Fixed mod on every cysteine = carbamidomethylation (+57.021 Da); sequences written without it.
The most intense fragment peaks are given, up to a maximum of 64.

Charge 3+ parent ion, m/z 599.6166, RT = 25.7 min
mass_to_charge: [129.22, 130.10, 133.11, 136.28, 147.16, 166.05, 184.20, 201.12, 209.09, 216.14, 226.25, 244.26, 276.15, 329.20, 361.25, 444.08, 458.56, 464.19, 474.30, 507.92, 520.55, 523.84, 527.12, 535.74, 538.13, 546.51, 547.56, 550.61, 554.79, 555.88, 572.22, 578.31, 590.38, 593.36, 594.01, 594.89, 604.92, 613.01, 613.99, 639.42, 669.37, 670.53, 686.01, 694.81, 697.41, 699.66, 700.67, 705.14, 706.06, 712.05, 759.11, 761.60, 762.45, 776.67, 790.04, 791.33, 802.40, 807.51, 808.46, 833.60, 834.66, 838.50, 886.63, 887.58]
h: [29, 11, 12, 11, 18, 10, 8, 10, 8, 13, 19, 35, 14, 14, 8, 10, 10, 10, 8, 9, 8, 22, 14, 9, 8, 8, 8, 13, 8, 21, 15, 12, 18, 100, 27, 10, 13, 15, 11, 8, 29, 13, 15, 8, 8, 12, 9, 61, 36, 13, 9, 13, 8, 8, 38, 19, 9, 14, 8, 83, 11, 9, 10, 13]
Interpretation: MSGLAEVGRHDEGPGER (secure)
Mods: none
Molecular formula: C72H117N25O27S
Bonds covered: 7 of 16
Residues whose order the peaks leave open: V7-P14, G15-R17
Fragment annotation: {"833.60": "y16^2", "705.14": "y13^2", "790.04": "y15^2", "669.37": "y12^2", "527.12": "y9^2 or y15^3", "276.15": "b3", "761.60": "y14^2", "604.92": "y11^2", "201.12": "b2-18", "361.25": "y3", "546.51": "y10-18^2"}

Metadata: The sample comes from Methylorubrum extorquens PA1. Sample details: strain: PA1; material: bacterial cells. Cleaved with trypsin. Acquired on Orbitrap Fusion with HCD. MS2 resolution: low (0.5 m/z tolerance).